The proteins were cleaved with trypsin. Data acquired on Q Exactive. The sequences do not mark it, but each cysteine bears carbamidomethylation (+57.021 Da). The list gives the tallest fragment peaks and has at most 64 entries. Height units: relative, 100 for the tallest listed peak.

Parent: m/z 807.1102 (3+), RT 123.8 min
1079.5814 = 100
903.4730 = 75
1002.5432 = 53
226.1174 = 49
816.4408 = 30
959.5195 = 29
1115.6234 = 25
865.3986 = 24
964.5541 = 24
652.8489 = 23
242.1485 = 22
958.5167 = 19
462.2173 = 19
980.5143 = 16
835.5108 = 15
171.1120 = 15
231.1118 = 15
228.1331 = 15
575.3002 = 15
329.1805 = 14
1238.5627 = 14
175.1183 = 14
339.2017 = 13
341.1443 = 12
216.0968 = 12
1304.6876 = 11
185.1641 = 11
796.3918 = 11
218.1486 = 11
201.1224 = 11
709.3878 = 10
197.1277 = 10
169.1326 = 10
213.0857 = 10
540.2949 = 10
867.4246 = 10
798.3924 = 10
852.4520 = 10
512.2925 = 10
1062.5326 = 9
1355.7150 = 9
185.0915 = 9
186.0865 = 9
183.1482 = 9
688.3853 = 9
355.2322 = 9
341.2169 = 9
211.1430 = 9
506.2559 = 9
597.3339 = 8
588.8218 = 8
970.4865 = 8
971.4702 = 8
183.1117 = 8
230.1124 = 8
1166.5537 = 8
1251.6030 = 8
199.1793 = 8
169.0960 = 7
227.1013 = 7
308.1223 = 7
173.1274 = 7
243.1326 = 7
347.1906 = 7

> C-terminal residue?
K (lysine).

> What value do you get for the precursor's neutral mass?
2418.309 Da, found by subtracting 1.00728 from the m/z and multiplying the difference by 3.

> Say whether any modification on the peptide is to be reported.
No modifications to list.

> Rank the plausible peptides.
VQQRPLLEDPQLVSGALIDEAK
Posterior probability: 99%

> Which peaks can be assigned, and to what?
1079.58 b9; 903.47 y9; 1002.54 y10; 226.12 int PQ; 816.44 y8; 1115.62 y11; 964.55 b8; 652.85 b11^2+; 242.15 int QL; 462.22 y4; 835.51 b7; 228.13 b2; 575.30 y5; 329.18 y3-H2O; 339.20 int PQL; 341.14 int DPQ; 216.10 int SGA; 1304.69 b11; 218.15 y2; 201.12 y2-NH3; 709.39 b12^2+; 213.09 int DP; 540.29 b9^2+; 512.29 b4; 185.09 int DP-CO; 183.15 int PL-CO; 688.39 y6; 355.23 int GALI; 341.22 int QLV; 211.14 int PL; 588.82 b10^2+; 243.13 int LE; 347.19 y3

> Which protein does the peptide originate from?
Kelch like family member 10 (KLHL10, A0A671UL14), residues 47 to 68 (other genes whose proteins hold it: 8).

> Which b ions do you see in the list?
b2, b4, b7, b8, b9, b10, b11 and b12.